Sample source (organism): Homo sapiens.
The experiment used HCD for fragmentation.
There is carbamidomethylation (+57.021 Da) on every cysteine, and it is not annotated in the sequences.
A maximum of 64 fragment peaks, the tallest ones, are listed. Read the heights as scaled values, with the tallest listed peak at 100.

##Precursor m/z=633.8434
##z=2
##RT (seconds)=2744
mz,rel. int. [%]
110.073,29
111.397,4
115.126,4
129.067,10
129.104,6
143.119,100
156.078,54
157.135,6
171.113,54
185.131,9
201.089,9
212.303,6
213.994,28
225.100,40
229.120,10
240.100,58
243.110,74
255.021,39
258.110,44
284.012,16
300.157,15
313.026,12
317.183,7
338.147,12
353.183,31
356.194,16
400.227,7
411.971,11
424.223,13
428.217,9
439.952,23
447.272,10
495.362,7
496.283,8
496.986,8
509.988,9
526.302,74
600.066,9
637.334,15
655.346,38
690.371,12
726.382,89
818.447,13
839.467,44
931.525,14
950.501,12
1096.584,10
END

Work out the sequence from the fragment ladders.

Neutral precursor mass: 1265.672 Da, from m/z 633.8434 at charge 2+.

y series | from C-terminus | start H2O + H+ (19.018):
y1 156.078: +137.060 = H
y2 243.110: +87.032 = S
y3 356.194: +113.084 = L/I
y5 526.302: +170.108 = tentatively A + V, or G + L/I, order unknown
y6 655.346: +129.044 = E
y7 726.382: +71.036 = A
y8 839.467: +113.085 = L/I
Step from the last y ion to MH+: 427.21 = a gap (residues unknown)

With a proton (1.007) as the starting point, the b ladder from the N-terminus reads:
b2 171.113: +170.106 = tentatively A + V, or G + L/I, order unknown
b3 300.157: +129.044 = E
b4 428.217: +128.060 = Q

Reading, N- to C-terminus: [170.106]EQLAE[170.108]LSH (unresolved stretches are given as masses). Any L could be I.

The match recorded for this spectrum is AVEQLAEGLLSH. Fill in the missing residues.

170.106: AV, 170.106 by calculation
170.108: GL, 170.106 by calculation
Its calculated mass is 1265.662 Da, and the precursor gives 1265.672.

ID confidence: 0.99
Peak identities:
m/z 143.119: a2
m/z 726.382: y7
m/z 243.110: y2
m/z 526.302: y5
m/z 240.100: int(EQ-H2O)
m/z 171.113: b2
m/z 156.078: y1
m/z 839.467: y8
m/z 258.110: int(EQ)
m/z 225.100: y2-H2O
m/z 655.346: y6
m/z 110.073: immonium H
m/z 356.194: y3
m/z 300.157: b3
m/z 637.334: y6-H2O
m/z 950.501: y9-NH3
m/z 229.120: int(VE)
m/z 428.217: b4
m/z 201.089: int(AE)
m/z 185.131: int(LA)
m/z 157.135: int(LA-CO)